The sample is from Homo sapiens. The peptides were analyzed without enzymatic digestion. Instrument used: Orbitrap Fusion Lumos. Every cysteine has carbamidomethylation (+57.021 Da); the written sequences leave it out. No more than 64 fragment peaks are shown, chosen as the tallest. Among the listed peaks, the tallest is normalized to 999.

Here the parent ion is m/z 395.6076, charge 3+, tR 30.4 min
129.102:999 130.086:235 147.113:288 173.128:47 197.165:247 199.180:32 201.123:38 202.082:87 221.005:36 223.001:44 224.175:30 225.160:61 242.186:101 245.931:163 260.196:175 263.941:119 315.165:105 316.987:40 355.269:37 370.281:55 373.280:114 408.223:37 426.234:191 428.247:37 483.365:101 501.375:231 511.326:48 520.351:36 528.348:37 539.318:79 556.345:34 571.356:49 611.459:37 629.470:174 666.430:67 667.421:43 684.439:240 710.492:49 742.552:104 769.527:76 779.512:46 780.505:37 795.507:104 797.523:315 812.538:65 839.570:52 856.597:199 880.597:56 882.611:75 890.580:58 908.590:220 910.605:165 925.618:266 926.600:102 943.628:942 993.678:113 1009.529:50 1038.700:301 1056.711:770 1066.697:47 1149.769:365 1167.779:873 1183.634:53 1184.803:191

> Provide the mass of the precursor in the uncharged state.
First m/z − 1.00728, then × 3: 1183.801 Da.

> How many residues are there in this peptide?
The peptide has 10 residues.

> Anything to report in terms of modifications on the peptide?
No, none.

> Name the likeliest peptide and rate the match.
{"KISNLKKILK": "secure, 99%"}

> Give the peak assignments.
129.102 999 y1-H2O
130.086 235 y1-NH3
147.113 288 y1
173.128 47 internal-IS-CO
197.165 247 unassigned
199.180 32 unassigned
201.123 38 internal-IS
202.082 87 internal-SN
221.005 36 unassigned
223.001 44 unassigned
224.175 30 b2-H2O
225.160 61 b2-NH3
242.186 101 b2
245.931 163 unassigned
260.196 175 y2
263.941 119 unassigned
315.165 105 internal-ISN
316.987 40 unassigned
355.269 37 y3-H2O
370.281 55 internal-LKK
373.280 114 y3
408.223 37 unassigned
426.234 191 b4-NH3
428.247 37 internal-ISNL
483.365 101 y4-H2O
501.375 231 y4
511.326 48 unassigned
520.351 36 y9-NH3++
528.348 37 a5
539.318 79 b5-NH3
556.345 34 b5
571.356 49 unassigned
611.459 37 unassigned
629.470 174 y5
666.430 67 b6-H2O
667.421 43 unassigned
684.439 240 b6
710.492 49 unassigned
742.552 104 y6
769.527 76 unassigned
779.512 46 unassigned
780.505 37 unassigned
795.507 104 b7-NH3
797.523 315 unassigned
812.538 65 b7
839.570 52 y7-NH3
856.597 199 y7
880.597 56 unassigned
882.611 75 unassigned
890.580 58 unassigned
908.590 220 b8-NH3
910.605 165 unassigned
925.618 266 b8
926.600 102 y8-NH3
943.628 942 y8
993.678 113 unassigned
1009.529 50 unassigned
1038.700 301 b9
1056.711 770 y9
1066.697 47 unassigned
1149.769 365 unassigned
1167.779 873 unassigned
1183.634 53 unassigned
1184.803 191 parent

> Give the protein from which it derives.
Protein Hook homolog 3 (HOOK3, Q86VS8), residues 72 to 81.

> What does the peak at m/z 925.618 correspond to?
Ion: b8. m/z: 925.618. Corresponds to the first 8 residues (KISNLKKI), charge 1+.

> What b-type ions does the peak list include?
b2, b5, b6, b7, b8 and b9.